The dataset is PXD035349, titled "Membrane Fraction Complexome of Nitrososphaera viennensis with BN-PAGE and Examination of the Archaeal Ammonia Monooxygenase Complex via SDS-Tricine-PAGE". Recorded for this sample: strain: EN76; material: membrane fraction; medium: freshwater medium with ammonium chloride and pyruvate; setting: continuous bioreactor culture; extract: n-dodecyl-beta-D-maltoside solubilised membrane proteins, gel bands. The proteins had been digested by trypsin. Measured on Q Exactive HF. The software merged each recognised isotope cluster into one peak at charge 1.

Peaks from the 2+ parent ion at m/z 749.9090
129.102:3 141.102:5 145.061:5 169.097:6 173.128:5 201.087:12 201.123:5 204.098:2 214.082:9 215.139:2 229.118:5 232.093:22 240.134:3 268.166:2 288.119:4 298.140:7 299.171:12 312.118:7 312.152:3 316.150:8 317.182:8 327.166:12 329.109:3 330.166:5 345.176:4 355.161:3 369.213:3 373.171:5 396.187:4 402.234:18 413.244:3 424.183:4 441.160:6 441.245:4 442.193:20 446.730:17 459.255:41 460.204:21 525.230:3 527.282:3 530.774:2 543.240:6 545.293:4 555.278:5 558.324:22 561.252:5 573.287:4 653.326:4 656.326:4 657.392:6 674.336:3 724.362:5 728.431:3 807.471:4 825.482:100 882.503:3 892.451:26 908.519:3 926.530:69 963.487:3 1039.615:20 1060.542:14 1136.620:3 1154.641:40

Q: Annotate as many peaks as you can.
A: 402.234 is y(4) | 459.255 is y(5) | 558.324 is y(6) | 657.392 is y(7) | 728.431 is y(8) | 825.482 is y(9) | 413.244 is y(9)^2+ | 926.530 is y(10) | 1039.615 is y(11) | 1154.641 is y(12) | 145.061 is b(2) | 232.093 is b(3) | 345.176 is b(4) | 460.204 is b(5) | 573.287 is b(6) | 674.336 is b(7) | 129.102 is y(1)-18 | 441.245 is y(5)-18 | 807.471 is y(9)-18 | 908.519 is y(10)-18 | 1136.620 is y(12)-18 | 214.082 is b(3)-18 | 327.166 is b(4)-18 | 442.193 is b(5)-18 | 555.278 is b(6)-18 | 656.326 is b(7)-18 | 204.098 is a(3) | 317.182 is a(4) | 545.293 is a(6) | 141.102 is int PA-28 | 169.097 is int PA | 173.128 is int SI-28 | 201.123 is int SI | 215.139 is int IT | 229.118 is int ID | 268.166 is int PAV | 298.140 is int SID-18 | 312.152 is int DIT-18 | 316.150 is int SID | 330.166 is int DIT | 369.213 is int TPAV | 373.171 is int GSID

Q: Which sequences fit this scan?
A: SGSIDITPAVVGPGTK
Confidence: firm

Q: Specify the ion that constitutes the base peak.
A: The ion observed at m/z 825.482 is y(9). It represents the last 9 residues (PAVVGPGTK), charge 1+.

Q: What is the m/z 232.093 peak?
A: Assignment for m/z 232.093: b(3), i.e. the first 3 residues (SGS), charge 1+.

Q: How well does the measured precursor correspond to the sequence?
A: Taking 749.9092 as the calculated m/z, the error equals -0.3 ppm.

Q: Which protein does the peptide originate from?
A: Uncharacterized protein (NVIE_016740, A0A060HS03), residues 833 to 848.